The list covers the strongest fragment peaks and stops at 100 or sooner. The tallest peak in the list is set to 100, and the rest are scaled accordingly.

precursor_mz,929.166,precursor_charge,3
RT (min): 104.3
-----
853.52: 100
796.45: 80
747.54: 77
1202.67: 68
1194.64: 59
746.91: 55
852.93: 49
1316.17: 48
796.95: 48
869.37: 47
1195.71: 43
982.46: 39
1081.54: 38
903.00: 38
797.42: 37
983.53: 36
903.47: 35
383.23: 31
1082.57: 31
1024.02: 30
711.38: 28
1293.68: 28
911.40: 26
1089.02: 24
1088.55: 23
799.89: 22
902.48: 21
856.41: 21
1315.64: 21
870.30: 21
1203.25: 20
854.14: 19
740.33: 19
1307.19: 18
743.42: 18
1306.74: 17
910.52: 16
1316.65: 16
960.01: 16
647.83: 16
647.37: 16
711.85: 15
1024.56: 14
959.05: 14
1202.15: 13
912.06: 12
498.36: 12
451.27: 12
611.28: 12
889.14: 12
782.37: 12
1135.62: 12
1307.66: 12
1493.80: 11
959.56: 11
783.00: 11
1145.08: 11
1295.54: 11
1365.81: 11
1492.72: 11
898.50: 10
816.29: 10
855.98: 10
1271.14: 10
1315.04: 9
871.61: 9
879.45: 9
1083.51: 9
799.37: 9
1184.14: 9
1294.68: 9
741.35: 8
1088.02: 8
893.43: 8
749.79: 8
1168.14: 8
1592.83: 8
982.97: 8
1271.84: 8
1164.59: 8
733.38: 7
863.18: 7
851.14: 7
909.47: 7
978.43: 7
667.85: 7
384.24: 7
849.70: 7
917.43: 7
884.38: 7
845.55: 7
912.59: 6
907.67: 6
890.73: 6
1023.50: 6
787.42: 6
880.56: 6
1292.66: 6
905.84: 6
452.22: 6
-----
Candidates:
- (+304.21)-DRDGFVLGEGAAVLVLEELDHAR, probability 99%
Mods: a TMTpro tag on the N-terminus; Calculated monoisotopic mass: 2784.4731 Da; Backbone bonds with an ion: 11 of 22; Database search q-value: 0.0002; Organism: Streptomyces formicae; Precursor neutral mass: 2784.476 Da; Order not shown by the fragments: D1-G8, E9-A11, A12-V13, A22-R23
Annotated peaks: 383.23 y_3 +HAR | 611.28 y_5 +LD | 740.33 y_6 +E | 869.37 y_7 +E | 982.46 y_8 +L | 1081.54 y_9 +V | 1194.64 y_10 +L | 1164.59 b_8 | 711.38 b_11^2+ +EGA | 796.45 b_13^2+ +AV | 852.93 b_14^2+ +L | 903.00 b_15^2+ +V | 959.05 b_16^2+ +L | 1024.02 b_17^2+ +E | 1088.55 b_18^2+ +E | 1145.08 b_19^2+ +L | 1202.15 b_20^2+ +D | 1271.14 b_21^2+ +H | 787.42 b_13-18^2+ | 893.43 b_15-18^2+ | 1135.62 b_19-18^2+ | 647.37 y_11^2+ or b_9^2+ | 746.91 y_14^2+ or b_12^2+ | 1293.68 b_9 or y_11 | 1492.72 b_12 or y_14 | 384.24 y_3 iso1 | 741.35 y_6 iso1 | 870.30 y_7 iso1 | 1082.57 y_9 iso1 | 1195.71 y_10 iso1

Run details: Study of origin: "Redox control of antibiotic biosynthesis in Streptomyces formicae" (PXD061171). Taxon: Streptomyces formicae. Sample conditions: material: whole-cell biomass; medium: SFM agar; time: 5 days growth. Peptides were produced with trypsin as the protease. Mass spectrometer Orbitrap Eclipse, fragmentation CID. Expect fragment mass errors of up to 0.5 m/z.